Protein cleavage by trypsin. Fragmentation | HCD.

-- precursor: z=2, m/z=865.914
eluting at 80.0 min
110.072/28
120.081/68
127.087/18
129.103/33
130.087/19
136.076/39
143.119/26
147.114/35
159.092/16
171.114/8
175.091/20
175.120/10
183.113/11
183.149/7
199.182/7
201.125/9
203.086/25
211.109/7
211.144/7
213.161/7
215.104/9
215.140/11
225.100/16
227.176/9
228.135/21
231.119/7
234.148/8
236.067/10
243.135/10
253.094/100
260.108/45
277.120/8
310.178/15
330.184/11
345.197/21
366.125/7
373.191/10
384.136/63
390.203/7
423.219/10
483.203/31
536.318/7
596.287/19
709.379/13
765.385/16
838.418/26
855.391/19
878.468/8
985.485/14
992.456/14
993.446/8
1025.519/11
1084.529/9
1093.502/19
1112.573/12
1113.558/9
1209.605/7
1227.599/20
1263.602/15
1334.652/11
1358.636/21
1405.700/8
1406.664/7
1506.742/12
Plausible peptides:
  AMGIMNSFINDIFEK picked at isotope +1 90%
PTMs: none | Matched intensity: 31%
Ions assigned:
m/z 120.081: imm(F)
m/z 129.103: y(1)-H2O
m/z 130.087: y(1)-NH3
m/z 147.114: y(1)
m/z 175.091: a(2)
m/z 203.086: b(2)
m/z 260.108: b(3)
m/z 345.197: a(4)
m/z 373.191: b(4)
m/z 390.203: internal IFE
m/z 423.219: y(3)
m/z 536.318: y(4)
m/z 765.385: y(6)
m/z 878.468: y(7)
m/z 1025.519: y(8)
m/z 1112.573: y(9)
m/z 1209.605: y(10)-NH3